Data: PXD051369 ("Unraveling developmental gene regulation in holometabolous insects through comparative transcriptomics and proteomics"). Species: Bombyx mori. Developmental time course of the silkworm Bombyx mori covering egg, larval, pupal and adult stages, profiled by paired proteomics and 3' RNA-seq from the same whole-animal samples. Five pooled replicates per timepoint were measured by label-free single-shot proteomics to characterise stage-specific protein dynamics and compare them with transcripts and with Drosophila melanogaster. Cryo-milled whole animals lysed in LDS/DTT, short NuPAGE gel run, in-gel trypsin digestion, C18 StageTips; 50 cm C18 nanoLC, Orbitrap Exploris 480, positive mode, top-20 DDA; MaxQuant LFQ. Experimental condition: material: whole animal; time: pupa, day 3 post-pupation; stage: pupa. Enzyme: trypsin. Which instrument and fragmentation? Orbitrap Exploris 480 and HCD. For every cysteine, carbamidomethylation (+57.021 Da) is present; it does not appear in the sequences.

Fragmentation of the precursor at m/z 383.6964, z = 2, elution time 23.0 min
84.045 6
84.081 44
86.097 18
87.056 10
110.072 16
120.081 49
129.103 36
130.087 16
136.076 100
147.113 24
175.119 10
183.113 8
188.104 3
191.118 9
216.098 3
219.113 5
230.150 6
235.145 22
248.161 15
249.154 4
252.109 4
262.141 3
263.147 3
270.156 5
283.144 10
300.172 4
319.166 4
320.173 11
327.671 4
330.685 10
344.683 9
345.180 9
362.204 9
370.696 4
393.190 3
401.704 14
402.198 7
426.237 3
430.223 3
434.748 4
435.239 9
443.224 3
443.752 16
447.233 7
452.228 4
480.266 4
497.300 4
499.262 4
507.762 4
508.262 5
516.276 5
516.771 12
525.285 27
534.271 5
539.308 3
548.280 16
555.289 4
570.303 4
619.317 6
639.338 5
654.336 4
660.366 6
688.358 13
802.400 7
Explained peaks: y1 +R 175.119, y5 447.233, y6 +T 548.280, y7 +A 619.317, b2 +FA 219.113, a2 191.118, imm F 120.081
Best hit: FATGAGSR
Confidence: 98%
Elemental formula: C32H51N11O11; Bonds covered: 4 of 7; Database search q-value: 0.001; Source protein: PI-PLC X domain-containing protein 1 (101743953, A0A8R2DQ90); Observed mass: 765.378 Da; Order taken from the database: G4-S7